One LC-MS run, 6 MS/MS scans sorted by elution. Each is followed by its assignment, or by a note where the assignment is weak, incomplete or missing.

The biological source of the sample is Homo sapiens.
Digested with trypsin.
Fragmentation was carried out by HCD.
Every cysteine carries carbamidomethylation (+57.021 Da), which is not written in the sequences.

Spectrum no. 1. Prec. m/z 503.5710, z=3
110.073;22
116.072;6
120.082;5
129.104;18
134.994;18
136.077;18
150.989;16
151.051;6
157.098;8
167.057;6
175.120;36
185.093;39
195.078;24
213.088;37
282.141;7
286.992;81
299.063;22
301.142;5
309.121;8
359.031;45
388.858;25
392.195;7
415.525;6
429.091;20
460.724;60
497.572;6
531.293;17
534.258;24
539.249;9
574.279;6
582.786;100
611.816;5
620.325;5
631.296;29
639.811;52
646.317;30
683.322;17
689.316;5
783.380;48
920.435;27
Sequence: (+42.01)-TSNPFHHDQLDR (confidence 0.99)
Monoisotopic mass: 1507.6804 Da; Backbone bonds with an ion: 9 of 11; Protein: Cyclin-dependent kinase 19 (CDK19, Q9BWU1); Residues: 243-254; Protein's organism: Homo sapiens
Annotation: y1 (175.120), y4 (531.293), y5 (646.317), y6 (783.380), y6^2 (392.195), y7 (920.435), y7^2 (460.724), y8^2 (534.258), y9^2 (582.786), y9^3 (388.858), y10^2 (639.811), y11^2 (683.322), y10-NH3^2 (631.296), b2-H2O (213.088), a1 (116.072), p-H2O^3 (497.572), H immonium (110.073), F immonium (120.082)

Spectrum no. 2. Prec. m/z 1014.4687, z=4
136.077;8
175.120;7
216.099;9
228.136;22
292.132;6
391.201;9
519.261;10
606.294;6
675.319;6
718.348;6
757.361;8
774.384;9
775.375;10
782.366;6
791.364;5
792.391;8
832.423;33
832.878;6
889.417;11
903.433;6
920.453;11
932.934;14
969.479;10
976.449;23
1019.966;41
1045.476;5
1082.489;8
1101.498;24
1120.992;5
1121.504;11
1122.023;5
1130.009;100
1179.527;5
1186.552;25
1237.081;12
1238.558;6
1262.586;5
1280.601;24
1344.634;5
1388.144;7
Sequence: LNYQSSVQGSSQSQSTLGYSSSSQQSSQYHPSHQAHR with an M+1 precursor (confidence 0.90)
Monoisotopic mass: 4052.8233 Da; Backbone bonds with an ion: 20 of 36; Protein: Cyclin-dependent kinase 19 (CDK19, Q9BWU1); Residues: 465-501; Protein's organism: Homo sapiens
Annotation: y1 (175.120), y7 (832.423), y8 (969.479), y15^2 (889.417), y16^2 (932.934), y17^2 (976.449), y18^2 (1019.966), y19^2 (1101.498), y20^2 (1130.009), y21^2 (1186.552), y21^3 (791.364), y22^2 (1237.081), y23^2 (1280.601), y24^2 (1344.634), y25^2 (1388.144), y29^3 (1045.476), b2 (228.136), b3 (391.201), b4 (519.261), b5 (606.294), b7 (792.391), b8 (920.453), y6-NH3 (718.348), y20-NH3^2 (1121.504), b6-H2O (675.319), b7-H2O (774.384), b7-NH3 (775.375), b8-NH3 (903.433), b12-NH3 (1262.586), int QS (216.099), int YQ (292.132), Y immonium (136.077)

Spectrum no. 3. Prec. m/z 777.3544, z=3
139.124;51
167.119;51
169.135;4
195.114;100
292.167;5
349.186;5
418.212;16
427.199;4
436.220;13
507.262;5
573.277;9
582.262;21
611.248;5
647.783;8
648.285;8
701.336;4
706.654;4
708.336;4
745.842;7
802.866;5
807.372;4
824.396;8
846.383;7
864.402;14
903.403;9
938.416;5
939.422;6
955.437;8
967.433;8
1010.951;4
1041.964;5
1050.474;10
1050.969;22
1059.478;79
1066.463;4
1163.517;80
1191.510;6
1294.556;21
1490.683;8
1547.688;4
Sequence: (+42.01)-LGPSGANSGGPVMPSDYQHSSSR (confidence 0.90)
Monoisotopic mass: 2329.0393 Da; Backbone bonds with an ion: 15 of 22; Protein: Cyclin-dependent kinase 19 (CDK19, Q9BWU1); Residues: 442-464; Protein's organism: Homo sapiens
Annotation: y3 (349.186), y4 (436.220), y5 (573.277), y6 (701.336), y7 (864.402), y9 (1066.463), y10 (1163.517), y10^2 (582.262), y11 (1294.556), y11^2 (647.783), y13 (1490.683), y13^2 (745.842), y15^2 (802.866), y16^2 (846.383), y17^2 (903.403), y19^2 (967.433), y20^2 (1010.951), y21^2 (1059.478), y21^3 (706.654), y4-H2O (418.212), y21-H2O^2 (1050.474), y21-NH3^2 (1050.969), b2-H2O (195.114), b3-H2O (292.167), b6-H2O (507.262), b8-H2O (708.336), b19-NH3^2 (939.422), int PSGAN (427.199), y11^2+i (648.285)

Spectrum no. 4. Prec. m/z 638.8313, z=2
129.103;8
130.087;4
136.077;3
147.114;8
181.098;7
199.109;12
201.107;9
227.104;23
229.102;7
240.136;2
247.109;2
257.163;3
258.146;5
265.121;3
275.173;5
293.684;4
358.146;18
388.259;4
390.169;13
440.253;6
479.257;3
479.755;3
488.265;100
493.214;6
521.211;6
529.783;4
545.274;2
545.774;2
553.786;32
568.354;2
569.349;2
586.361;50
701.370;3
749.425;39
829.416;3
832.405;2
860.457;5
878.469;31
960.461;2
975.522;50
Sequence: (+42.01)-KMPEYPTLQK (confidence 0.70) / K(+42.01)MPEYPTLQK (confidence 0.15)
Protein: Cyclin-dependent kinase 19 (CDK19, Q9BWU1); Residues: 272-281; Protein's organism: Homo sapiens
Annotation (top candidate): y1 (147.114), y2 (275.173), y3 (388.259), y5 (586.361), y5^2 (293.684), y6 (749.425), y7 (878.469), y8 (975.522), y8^2 (488.265), y9^2 (553.786), y1-H2O (129.103), y1-NH3 (130.087), y2-H2O (257.163), y2-NH3 (258.146), y5-H2O (568.354), y7-H2O (860.457), y8-H2O^2 (479.257), y8-NH3^2 (479.755), y9-NH3^2 (545.274), int PT-H2O (181.098), int PT (199.109), int MP-CO (201.107), int PE (227.104), int MP (229.102), int MPE (358.146), int PEY (390.169), int PTLQ (440.253), int MPEY (521.211), Y immonium (136.077), y9-NH3^2+i (545.774)

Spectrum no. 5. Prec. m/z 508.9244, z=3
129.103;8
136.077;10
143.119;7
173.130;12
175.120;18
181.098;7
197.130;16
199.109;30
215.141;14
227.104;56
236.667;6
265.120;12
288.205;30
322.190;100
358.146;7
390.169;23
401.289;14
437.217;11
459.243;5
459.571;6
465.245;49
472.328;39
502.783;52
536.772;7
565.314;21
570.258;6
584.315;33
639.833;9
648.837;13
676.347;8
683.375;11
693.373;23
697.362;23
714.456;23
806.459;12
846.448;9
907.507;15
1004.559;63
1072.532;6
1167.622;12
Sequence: MPEYPTLQKDFR (confidence 0.99)
Monoisotopic mass: 1523.7442 Da; Backbone bonds with an ion: 11 of 11; Protein: Cyclin-dependent kinase 19 (CDK19, Q9BWU1); Residues: 273-284; Protein's organism: Homo sapiens
Annotation: y1 (175.120), y2 (322.190), y3 (437.217), y4 (565.314), y5 (693.373), y6 (806.459), y7 (907.507), y8 (1004.559), y8^2 (502.783), y9 (1167.622), y9^2 (584.315), y10^2 (648.837), y11^2 (697.362), y11^3 (465.245), b3 (358.146), y5-NH3 (676.347), y10-H2O^2 (639.833), int PT-H2O (181.098), int TL-H2O (197.130), int PT (199.109), int TL (215.141), int PE (227.104), int PEY (390.169), int PTLQKD (683.375), Y immonium (136.077)

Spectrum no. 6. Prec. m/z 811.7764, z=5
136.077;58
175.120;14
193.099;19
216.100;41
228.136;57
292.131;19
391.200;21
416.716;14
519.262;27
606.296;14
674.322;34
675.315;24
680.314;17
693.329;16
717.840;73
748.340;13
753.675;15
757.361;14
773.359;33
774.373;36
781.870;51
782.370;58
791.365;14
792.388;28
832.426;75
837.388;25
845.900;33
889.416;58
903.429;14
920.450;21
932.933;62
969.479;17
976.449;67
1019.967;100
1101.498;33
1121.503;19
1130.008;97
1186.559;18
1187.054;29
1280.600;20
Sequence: LNYQSSVQGSSQSQSTLGYSSSSQQSSQYHPSHQAHR with an M+1 precursor (confidence 0.85)
Monoisotopic mass: 4052.8233 Da; Backbone bonds with an ion: 22 of 36; Protein: Cyclin-dependent kinase 19 (CDK19, Q9BWU1); Residues: 465-501; Protein's organism: Homo sapiens
Annotation: y1 (175.120), y7 (832.426), y7^2 (416.716), y8 (969.479), y11^2 (674.322), y12^2 (717.840), y13^2 (781.870), y14^2 (845.900), y15^2 (889.416), y16^2 (932.933), y17^2 (976.449), y18^2 (1019.967), y18^3 (680.314), y19^2 (1101.498), y20^2 (1130.008), y20^3 (753.675), y21^2 (1186.559), y21^3 (791.365), y23^2 (1280.600), b2 (228.136), b3 (391.200), b4 (519.262), b5 (606.296), b6 (693.329), b7 (792.388), b8 (920.450), y13-NH3^2 (773.359), y14-NH3^2 (837.388), y20-NH3^2 (1121.503), b6-H2O (675.315), b8-NH3 (903.429), int QS (216.100), int YQ (292.131), Y immonium (136.077), y13^2+i (782.370), y21^2+i (1187.054)